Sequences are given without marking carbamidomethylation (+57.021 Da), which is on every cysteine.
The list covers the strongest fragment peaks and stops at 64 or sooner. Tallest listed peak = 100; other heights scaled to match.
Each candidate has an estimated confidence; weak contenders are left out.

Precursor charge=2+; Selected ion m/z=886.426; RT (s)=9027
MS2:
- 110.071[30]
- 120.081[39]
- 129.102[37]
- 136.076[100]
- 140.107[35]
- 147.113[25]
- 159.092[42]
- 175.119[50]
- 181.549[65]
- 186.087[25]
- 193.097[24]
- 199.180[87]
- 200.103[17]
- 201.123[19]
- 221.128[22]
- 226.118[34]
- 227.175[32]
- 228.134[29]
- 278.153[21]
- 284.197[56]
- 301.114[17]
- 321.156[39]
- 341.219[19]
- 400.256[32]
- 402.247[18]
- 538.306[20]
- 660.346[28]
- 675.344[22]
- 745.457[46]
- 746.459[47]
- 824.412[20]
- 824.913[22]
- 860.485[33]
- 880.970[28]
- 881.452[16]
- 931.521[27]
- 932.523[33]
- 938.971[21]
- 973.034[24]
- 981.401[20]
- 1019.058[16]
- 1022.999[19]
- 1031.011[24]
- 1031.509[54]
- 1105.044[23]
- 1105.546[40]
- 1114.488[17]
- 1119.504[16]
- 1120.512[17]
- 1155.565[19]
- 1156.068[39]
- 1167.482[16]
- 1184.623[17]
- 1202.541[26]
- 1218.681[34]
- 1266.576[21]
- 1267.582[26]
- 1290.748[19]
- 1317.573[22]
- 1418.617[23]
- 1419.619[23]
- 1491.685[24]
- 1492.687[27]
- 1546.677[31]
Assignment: IIGATDSCGDLMFLMK
Posterior probability: 90%
Modifications: only the fixed ones | Chemical formula: C76H126N18O24S3 | Calculated monoisotopic mass: 1770.8355 Da | Share of listed intensity explained: 17% | Cleavages seen: 5 of 15 | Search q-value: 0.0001 | Source protein: Chromobox protein homolog 5 (CBX5, P45973) | Position in protein: 126-141 | Neutral mass: 1770.837 Da | Residues the ladder does not order: A4-M12, F13-L14
Ion assignments: 199.18 (a2); 284.20 (b3); 120.08 (Imm-F); 129.10 (y1-H2O); 227.18 (b2); 147.11 (y1); 278.15 (y2); 538.31 (y4)

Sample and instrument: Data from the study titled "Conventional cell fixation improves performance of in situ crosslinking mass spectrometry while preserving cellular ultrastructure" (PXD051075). Organisms in this study: Escherichia coli and Homo sapiens. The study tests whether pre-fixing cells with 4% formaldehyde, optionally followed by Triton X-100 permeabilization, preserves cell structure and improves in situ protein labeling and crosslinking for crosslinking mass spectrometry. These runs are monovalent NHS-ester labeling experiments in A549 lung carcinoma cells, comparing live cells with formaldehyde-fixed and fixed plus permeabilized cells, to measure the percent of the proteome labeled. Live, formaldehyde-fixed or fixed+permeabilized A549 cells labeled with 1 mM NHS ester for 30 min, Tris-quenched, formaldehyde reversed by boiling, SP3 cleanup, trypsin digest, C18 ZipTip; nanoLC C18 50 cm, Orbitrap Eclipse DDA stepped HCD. Recorded for this sample: strain: A549; material: cells; treatment: no fixation; dose: 1 mM labeling reagent; time: 30 min labeling; medium: Ham's F-12K with 10% FBS. The protease used was trypsin. Peptides were fragmented with HCD and the spectra were recorded on Orbitrap Eclipse.